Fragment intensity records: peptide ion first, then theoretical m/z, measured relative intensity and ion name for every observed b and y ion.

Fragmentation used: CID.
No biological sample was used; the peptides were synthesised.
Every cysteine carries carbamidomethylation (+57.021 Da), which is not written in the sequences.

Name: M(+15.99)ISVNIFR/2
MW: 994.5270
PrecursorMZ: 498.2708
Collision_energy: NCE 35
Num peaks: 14
175.12 3 y1
261.13 27 b2
322.19 19 y2
348.16 7 b3
424.75 4 y7 2+
435.27 5 y3
447.23 1 b4
549.31 16 y4
561.27 2 b5
648.38 17 y5
674.35 6 b6
735.41 100 y6
821.42 2 b7
848.50 3 y7

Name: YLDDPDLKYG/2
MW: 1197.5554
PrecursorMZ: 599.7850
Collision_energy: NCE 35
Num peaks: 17
239.10 25 y2
277.15 33 b2
298.16 3 y5 2+
346.68 4 y6 2+
367.20 21 y3
392.18 22 b3
480.28 48 y4
507.21 88 b4
518.25 10 y9 2+
562.27 82 b9 2+
692.36 90 y6
719.29 18 b6
807.39 21 y7
832.37 21 b7
922.42 100 y8
960.47 58 b8
1035.50 9 y9

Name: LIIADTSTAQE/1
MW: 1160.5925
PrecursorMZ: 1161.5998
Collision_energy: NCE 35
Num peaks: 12
411.30 2 b4
526.32 5 b5
535.24 3 y5
627.37 16 b6
636.28 8 y6
714.40 12 b7
751.31 10 y7
815.45 21 b8
822.35 15 y8
886.49 91 b9
935.43 20 y9
1014.55 100 b10

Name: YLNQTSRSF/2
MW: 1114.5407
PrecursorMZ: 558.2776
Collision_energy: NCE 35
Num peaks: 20
166.09 2 y1
253.12 14 y2
277.15 32 b2
363.18 1 y6 2+
391.20 12 b3
409.22 11 y3
420.20 22 y7 2+
432.22 4 b7 2+
475.74 20 b8 2+
476.75 7 y8 2+
496.25 34 y4
519.26 15 b4
597.30 49 y5
620.30 12 b5
707.34 4 b6
725.36 24 y6
839.40 100 y7
863.44 25 b7
950.47 6 b8
952.48 3 y8